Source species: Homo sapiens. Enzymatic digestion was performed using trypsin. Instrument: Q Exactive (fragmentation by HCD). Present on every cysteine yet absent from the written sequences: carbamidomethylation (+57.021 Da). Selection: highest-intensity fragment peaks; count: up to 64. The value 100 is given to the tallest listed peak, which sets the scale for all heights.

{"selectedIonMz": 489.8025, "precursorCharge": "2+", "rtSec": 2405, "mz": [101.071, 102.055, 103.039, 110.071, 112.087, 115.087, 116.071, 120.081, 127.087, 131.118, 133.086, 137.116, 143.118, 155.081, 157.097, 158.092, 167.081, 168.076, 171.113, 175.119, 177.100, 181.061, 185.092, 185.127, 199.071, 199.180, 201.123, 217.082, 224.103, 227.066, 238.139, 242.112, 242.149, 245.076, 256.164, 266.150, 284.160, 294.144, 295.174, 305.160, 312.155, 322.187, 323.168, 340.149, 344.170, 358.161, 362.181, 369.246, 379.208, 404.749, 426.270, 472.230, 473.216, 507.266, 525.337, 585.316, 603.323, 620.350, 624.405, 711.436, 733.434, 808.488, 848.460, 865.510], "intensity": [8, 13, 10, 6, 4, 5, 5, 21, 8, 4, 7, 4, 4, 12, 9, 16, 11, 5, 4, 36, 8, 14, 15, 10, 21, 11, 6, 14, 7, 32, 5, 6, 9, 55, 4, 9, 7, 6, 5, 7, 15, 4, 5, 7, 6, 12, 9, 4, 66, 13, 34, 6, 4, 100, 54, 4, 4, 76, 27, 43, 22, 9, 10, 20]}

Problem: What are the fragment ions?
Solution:
mz,ion
143.118,a2
171.113,b2
185.127,y1
224.103,internal GPS-H2O
242.112,internal GPS
242.149,internal GLA
256.164,y2
266.150,internal PSV-H2O
284.160,internal PSV
369.246,y3
404.749,y8++
426.270,y4
525.337,y5
624.405,y6
711.436,y7
808.488,y8
865.510,y9

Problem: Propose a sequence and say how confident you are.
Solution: LGPSVVGLAR[Label:13C(6)15N(4)] (almost certain, 99%)

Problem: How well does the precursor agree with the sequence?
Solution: Calc. m/z 489.8021, error +0.7 ppm.

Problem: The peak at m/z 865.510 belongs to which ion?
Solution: You are looking at y9 at m/z 865.510, which corresponds to the last 9 residues (GPSVVGLAR), charge 1+.

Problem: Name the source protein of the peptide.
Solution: Protein RRP5 homolog (PDCD11, Q14690), residues 1343 to 1352.

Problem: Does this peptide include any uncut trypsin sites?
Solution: None present.